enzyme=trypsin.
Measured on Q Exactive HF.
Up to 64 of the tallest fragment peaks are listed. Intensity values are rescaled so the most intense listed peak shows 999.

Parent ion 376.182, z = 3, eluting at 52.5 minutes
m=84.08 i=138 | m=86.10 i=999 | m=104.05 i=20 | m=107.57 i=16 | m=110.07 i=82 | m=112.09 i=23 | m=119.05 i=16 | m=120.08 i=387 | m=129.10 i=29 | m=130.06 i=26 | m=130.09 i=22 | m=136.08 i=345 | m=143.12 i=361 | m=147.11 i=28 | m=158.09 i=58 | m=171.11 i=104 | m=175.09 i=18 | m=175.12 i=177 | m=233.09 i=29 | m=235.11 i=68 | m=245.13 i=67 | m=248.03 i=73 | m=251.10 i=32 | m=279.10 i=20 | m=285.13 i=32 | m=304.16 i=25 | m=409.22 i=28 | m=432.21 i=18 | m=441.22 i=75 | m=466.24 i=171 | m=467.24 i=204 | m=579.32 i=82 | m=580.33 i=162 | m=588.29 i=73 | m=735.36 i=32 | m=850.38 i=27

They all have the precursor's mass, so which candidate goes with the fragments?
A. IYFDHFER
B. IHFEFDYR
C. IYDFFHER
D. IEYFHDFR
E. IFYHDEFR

Answer: C
In terms of matched b and y ions, the counts are 4 for A, 1 for B, 6 for C, 1 for D and 1 for E.

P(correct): 99%
Labelled peaks: imm. L/I = 86.10; imm. H = 110.07; imm. R-NH3 = 112.09; imm. F = 120.08; imm. Y = 136.08; y1-NH3 = 158.09; y1 = 175.12; internal YD-CO = 251.10; internal YD = 279.10; internal FH = 285.13; y2 = 304.16; y3 = 441.22; y4 = 588.29; y5 = 735.36; y6 = 850.38